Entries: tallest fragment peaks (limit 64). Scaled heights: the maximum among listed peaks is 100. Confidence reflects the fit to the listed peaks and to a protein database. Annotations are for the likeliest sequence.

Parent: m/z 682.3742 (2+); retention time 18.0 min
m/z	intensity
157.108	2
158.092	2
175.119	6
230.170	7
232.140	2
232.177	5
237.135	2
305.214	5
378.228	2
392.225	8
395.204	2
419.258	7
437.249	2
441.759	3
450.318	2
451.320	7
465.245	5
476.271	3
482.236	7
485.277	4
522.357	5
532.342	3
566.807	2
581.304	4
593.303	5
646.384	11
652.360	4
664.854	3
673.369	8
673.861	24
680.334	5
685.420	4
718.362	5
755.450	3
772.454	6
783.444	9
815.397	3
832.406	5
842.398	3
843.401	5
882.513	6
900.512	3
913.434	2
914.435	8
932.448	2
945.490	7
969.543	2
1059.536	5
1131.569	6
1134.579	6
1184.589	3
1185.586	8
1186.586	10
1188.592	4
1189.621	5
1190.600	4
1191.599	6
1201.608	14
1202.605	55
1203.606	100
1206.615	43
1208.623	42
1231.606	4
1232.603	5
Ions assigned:
mz,ion
175.12,y1+ +R
232.14,y2+ +G
395.20,y3+ +Y
482.24,y4+ +S
581.30,y5+ +V
718.36,y6+ +H
832.41,y7+ +N
945.49,y8+ +L
419.26,b1+ +(tmtpro)-N
532.34,b2+ +L
646.38,b3+ +N
783.44,b4+ +H
392.23,b4++
882.51,b5+ +V
441.76,b5++
969.54,b6+ +S
485.28,b6++
566.81,b7++ +Y
1189.62,b8+ +G
157.11,y1-H2O+
158.09,y1-NH3+
476.27,b6-H2O++
755.45,a4+
673.37,p-H2O++
673.86,p-NH3++
305.21,intact tag
Best match: (tmtpro)-NLNHVSYGR
Match probability: 0.99
Modified residues: a TMTpro tag on the N-terminus; Formula: C53[13C]7H95N17[15N]2O17; Calculated mass: 1362.7329 Da; Precursor mass error: +0.7 ppm; Bond coverage: 8 of 8; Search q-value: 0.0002; From protein: Glutamate dehydrogenase 1, mitochondrial (Glud1, P26443); Protein's organism: Mus musculus; Precursor neutral mass: 1362.734 Da

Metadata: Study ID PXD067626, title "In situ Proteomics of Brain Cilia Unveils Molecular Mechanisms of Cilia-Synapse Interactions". Organism of origin: Mus musculus. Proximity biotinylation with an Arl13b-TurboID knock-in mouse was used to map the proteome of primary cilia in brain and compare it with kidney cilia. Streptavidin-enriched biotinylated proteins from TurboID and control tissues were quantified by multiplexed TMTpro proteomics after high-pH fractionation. Streptavidin bead enrichment of biotinylated proteins, on-bead trypsin digestion, TMTpro labelling, pooling, high-pH reversed-phase fractionation (6 or 12 fractions); nanoLC on Accucore C18 with FAIMS on Orbitrap Exploris 480 or Ascend, HCD MS2. Protein digestion was performed with trypsin. The fragmentation method was HCD.